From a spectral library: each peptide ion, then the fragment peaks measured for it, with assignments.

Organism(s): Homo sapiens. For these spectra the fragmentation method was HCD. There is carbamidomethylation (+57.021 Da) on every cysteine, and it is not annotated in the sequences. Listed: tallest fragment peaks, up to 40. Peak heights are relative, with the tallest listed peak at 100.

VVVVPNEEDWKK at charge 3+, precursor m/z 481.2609
110.072 11
120.081 19
129.102 22 y(1)-H2O
130.086 8 y(1)-NH3
136.076 48
147.113 16 y(1)
171.149 100 a(2)
173.129 4
175.119 10
199.144 46 b(2)
201.123 21
212.103 8 internal PN
229.118 6
237.137 4
244.627 5
249.124 5
298.212 6 b(3)
304.161 8
370.172 10
461.287 7 y(3)
465.247 6
470.239 9
488.246 27
514.739 9 y(8)-NH3++
516.313 8
523.251 67 y(8)++
571.255 5
572.785 6 y(9)++
585.214 8 internal PNEED
591.288 5
609.297 10
651.308 17
694.388 6
705.354 5 y(5)
722.376 18
793.419 14
834.398 7 y(6)
899.386 4
948.440 11 y(7)
1045.495 33 y(8)
ID confidence: firm, 99%

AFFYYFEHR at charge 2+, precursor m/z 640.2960
110.072 5 immonium H
118.168 2
119.049 2
120.081 100 immonium F
120.089 4
130.064 2
136.075 30 immonium Y
157.109 2 y(1)-H2O
170.173 2
175.119 26 y(1)
191.117 56 a(2)
213.086 3
219.112 34 b(2)
283.143 29 internal FY-CO
291.807 2
294.167 3 y(2)-H2O
295.149 5 y(2)-NH3
299.140 3
311.137 5 internal FY
312.176 39 y(2)
321.159 11
328.945 3
355.575 3
366.179 12 b(3)
433.306 3
441.219 11 y(3)
588.284 31 y(4)
660.871 3
711.884 4
751.349 65 y(5)
767.929 5
768.434 5
914.412 39 y(6)
1061.482 28 y(7)
ID confidence: firm, 99%

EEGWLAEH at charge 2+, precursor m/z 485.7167
102.055 14 a(1)
110.071 24 immonium H
120.081 5
129.066 7
130.065 6
132.081 9
136.075 11
156.077 100 y(1)
157.133 4 internal LA-CO
159.091 53 immonium W
167.082 6
175.119 7
185.128 5 internal LA
187.087 16
187.143 3
195.076 14
198.102 4
213.087 15
216.113 20 internal GW-CO
223.072 4
231.097 27 a(2)
241.081 26 b(2)-H2O
244.108 36 internal GW
249.098 12
259.092 6 b(2)
267.108 25 y(2)-H2O
272.172 6
285.118 22 y(2)
298.102 4 b(3)-H2O
319.650 7
356.156 54 y(3)
357.152 6
357.198 5
438.177 11
451.233 3 y(4)-H2O
456.187 53
466.172 5
469.240 69 y(4)
655.305 7
712.339 19 y(6)
ID confidence: firm, 99%

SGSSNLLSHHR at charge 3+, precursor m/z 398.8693
110.071 9 immonium H
117.066 19 a(2)
120.081 5
129.102 5
145.060 26 b(2)
175.119 22 y(1)
200.139 6 internal NL-CO
202.082 11 internal SN
225.121 6 y(3)++
228.134 4 internal NL
237.990 19
268.638 6 y(4)++
281.979 24
289.113 6 internal SSN
295.011 43
295.995 4
305.991 100
312.178 20 y(2)
315.165 5 internal SNL
325.180 8 y(5)++
328.124 4
363.856 8
381.720 7 y(6)++
392.867 5 precursor-H2O+++
402.195 5 internal SSNL
438.742 8 y(7)++
449.236 14 y(3)
473.749 4 y(8)-NH3++
482.259 15 y(8)++
517.267 4
518.258 4 y(4)-H2O
519.248 4
525.775 18 y(9)++
536.267 65 y(4)
545.280 8 y(10)-H2O++
546.270 5
554.287 16 y(10)++
649.350 41 y(5)
762.431 11 y(6)
876.480 6 y(7)
ID confidence: firm, 99%

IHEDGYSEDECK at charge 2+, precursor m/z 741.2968
110.065 6
110.071 41 immonium H
122.408 5
130.086 9 y(1)-NH3
147.114 9 y(1)
152.057 22
166.061 68
223.155 29 a(2)
234.124 28
251.150 87 b(2)
307.142 33 y(2)
380.191 34 b(3)
382.135 9 internal HED
418.173 8 y(3)-H2O
436.185 22 y(3)
492.108 9
551.213 11 y(4)
558.847 6
684.752 100 y(11)++
732.769 7 precursor-NH3++
767.281 12 y(6)
795.368 7
932.374 6
987.365 19 y(8)
1024.423 8
1045.419 7
1056.828 7
1102.389 33 y(9)
1124.854 7
1213.416 23 y(10)-H2O
1231.438 69 y(10)
1233.425 6
1285.889 7
1323.166 7
1502.861 8
ID confidence: firm, 99%